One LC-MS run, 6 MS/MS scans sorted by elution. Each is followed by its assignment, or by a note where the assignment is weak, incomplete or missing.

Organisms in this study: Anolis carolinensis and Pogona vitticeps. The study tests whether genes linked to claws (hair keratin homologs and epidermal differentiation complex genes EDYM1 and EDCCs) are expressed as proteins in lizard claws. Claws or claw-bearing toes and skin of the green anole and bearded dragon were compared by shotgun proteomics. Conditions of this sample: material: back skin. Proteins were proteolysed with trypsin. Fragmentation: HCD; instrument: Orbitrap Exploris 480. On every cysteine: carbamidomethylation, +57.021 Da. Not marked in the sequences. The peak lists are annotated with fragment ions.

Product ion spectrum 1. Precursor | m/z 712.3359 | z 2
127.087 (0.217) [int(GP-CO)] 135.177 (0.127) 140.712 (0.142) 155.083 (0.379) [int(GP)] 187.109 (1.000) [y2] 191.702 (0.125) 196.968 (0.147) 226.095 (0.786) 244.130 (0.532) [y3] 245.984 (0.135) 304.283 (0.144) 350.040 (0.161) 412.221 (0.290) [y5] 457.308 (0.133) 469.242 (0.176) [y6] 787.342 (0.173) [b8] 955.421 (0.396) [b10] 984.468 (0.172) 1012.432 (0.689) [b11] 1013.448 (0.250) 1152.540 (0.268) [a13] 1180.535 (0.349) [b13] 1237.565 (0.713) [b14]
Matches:
- NGDRGETGPAGPAGPA 90%
Bond coverage: 5 of 15; Order taken from the database: N1-G8, P9-A10, P12-A13, P15-A16

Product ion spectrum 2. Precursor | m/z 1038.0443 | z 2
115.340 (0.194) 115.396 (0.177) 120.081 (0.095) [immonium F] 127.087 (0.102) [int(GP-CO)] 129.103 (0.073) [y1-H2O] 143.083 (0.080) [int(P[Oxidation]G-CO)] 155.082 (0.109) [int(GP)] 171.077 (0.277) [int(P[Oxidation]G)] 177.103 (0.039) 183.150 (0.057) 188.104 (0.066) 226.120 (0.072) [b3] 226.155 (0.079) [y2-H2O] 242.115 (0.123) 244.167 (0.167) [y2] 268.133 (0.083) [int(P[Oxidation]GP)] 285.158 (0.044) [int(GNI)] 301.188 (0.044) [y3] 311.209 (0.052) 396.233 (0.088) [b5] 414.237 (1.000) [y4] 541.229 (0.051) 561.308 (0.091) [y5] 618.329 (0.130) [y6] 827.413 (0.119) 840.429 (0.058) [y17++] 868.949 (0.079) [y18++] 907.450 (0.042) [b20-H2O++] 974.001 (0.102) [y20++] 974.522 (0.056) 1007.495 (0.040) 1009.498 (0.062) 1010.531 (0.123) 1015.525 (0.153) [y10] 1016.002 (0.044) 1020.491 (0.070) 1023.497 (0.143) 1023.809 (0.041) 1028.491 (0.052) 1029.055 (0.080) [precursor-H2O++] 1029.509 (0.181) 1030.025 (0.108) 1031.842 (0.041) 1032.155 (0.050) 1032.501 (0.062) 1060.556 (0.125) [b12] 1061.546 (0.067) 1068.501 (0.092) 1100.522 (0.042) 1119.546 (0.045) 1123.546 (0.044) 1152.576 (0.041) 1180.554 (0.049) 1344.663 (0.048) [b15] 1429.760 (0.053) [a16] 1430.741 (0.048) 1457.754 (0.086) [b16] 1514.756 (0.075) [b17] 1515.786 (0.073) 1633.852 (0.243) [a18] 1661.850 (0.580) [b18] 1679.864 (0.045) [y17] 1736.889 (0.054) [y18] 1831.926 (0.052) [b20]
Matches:
- AGPIGPAGPRGEP[Oxidation]GNIGFP[Oxidation]GPK 70%

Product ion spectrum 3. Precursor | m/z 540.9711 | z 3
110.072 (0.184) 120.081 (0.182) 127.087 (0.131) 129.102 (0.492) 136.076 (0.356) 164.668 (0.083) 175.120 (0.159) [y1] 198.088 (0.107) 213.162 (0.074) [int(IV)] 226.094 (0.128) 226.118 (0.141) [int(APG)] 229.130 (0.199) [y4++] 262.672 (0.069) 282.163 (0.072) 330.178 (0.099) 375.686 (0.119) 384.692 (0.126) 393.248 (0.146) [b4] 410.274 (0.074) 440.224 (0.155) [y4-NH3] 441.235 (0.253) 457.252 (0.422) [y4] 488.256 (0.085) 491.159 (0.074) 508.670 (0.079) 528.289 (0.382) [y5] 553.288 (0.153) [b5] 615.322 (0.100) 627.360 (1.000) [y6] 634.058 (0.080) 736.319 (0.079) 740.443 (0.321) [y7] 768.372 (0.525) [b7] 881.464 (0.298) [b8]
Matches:
- [Delta:H(2)C(2)]-PGIVCTNLLVAPGQR 80%

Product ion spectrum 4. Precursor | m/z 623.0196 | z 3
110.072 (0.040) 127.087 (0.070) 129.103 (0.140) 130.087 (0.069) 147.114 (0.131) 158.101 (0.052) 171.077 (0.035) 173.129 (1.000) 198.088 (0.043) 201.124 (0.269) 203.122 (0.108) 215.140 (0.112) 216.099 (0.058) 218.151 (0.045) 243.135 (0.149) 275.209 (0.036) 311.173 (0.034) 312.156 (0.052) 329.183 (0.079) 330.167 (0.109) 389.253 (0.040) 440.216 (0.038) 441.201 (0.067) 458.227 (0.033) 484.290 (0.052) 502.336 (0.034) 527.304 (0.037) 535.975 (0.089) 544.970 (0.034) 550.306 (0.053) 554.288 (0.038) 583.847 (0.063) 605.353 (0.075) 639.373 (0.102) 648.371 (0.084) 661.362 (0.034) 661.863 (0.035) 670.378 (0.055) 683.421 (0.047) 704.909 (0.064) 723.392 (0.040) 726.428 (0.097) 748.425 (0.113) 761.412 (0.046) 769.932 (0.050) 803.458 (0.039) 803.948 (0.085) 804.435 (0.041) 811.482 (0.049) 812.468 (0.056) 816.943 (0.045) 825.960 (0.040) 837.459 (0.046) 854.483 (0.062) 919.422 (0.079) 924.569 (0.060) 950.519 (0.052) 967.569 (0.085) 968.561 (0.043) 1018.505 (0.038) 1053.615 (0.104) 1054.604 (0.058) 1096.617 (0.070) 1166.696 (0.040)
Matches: unidentified

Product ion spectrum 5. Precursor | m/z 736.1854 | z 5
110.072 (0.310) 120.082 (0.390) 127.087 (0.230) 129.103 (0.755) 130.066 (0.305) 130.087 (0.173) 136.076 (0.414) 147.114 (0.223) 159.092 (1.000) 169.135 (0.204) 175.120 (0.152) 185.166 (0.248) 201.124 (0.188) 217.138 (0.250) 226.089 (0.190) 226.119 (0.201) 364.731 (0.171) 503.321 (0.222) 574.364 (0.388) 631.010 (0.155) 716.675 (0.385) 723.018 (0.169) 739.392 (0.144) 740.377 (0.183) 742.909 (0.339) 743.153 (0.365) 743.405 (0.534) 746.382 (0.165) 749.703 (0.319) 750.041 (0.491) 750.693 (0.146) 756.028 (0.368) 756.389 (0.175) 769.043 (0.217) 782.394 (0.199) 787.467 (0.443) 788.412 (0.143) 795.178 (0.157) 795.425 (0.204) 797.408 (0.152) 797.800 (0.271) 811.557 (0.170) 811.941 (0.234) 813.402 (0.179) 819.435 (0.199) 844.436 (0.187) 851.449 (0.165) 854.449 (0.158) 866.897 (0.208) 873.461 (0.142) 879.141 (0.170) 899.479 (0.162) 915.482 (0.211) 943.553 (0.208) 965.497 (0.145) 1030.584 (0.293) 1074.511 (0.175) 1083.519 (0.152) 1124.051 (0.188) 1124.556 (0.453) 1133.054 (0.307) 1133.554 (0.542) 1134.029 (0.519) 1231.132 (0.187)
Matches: no peptide assigned

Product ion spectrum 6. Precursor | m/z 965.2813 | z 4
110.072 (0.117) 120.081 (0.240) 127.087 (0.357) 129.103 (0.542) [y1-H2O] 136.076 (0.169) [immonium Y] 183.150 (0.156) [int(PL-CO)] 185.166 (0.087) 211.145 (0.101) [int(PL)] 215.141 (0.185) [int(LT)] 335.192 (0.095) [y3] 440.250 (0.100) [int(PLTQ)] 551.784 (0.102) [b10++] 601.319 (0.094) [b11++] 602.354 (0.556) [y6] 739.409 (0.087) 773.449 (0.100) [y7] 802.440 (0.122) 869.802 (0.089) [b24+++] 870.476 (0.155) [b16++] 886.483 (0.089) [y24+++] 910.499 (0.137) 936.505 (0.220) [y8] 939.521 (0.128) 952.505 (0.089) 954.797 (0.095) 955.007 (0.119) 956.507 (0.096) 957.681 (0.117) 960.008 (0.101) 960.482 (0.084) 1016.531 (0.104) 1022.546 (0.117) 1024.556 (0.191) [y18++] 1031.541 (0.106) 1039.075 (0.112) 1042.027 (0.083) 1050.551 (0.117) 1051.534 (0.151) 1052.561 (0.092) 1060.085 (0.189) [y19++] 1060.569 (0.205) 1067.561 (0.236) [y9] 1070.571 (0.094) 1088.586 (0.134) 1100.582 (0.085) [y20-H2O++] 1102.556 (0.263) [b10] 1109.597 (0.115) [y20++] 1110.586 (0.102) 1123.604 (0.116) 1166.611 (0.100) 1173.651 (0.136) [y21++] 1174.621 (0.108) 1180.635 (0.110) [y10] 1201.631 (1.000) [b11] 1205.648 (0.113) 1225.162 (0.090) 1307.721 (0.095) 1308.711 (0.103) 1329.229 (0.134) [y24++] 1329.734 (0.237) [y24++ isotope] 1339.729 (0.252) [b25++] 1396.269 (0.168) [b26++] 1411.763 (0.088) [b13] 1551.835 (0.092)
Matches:
- MAEILSRTEAVPLTQVAQEALRQAAIMYK[Carbamyl]PAVSTK 40%